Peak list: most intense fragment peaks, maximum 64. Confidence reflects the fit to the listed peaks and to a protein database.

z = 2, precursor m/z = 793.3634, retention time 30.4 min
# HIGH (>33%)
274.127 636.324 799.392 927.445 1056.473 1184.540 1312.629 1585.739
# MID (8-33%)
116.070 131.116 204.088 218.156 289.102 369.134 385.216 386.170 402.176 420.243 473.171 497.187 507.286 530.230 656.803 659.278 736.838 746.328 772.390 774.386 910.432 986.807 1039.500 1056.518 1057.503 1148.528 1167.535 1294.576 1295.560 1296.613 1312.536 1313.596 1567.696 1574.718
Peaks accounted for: y4 = 420.243, y5 = 507.286, y6 = 636.324, y7 = 799.392, y8 = 927.445, y9 = 1056.473, y10 = 1184.540, y11^2 = 656.803, b2 = 274.127, b3 = 402.176, b4 = 530.230, b5 = 659.278, y8-17 = 910.432, y10-17 = 1167.535, y11-18 = 1294.576, y11-17 = 1295.560
Best hit: LC[Carbamidomethyl]QQEQYESTTAK
Match probability: 0.99
PTMs: carbamidomethylation on C2
Formula: C65H104N18O26S
Theoretical neutral mass: 1584.7090 Da
Explained intensity: 50%
Bonds covered: 8 of 12
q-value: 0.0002
From protein: Major facilitator superfamily (MFS) profile domain-containing protein (D915_008755, A0A4E0RH72)
Residues: 362-374
Protein's organism: Fasciola hepatica
Neutral mass: 1584.712 Da
Order not shown by the fragments: L1-C2, T10-K13

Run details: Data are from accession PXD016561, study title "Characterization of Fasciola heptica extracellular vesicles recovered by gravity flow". The sample material stems from Fasciola hepatica. Sample conditions: material: extracellular vesicles from excretory-secretory products; time: adult stage, 5 h culture; extract: gravity flow dialysis isolation. For digestion, trypsin was used.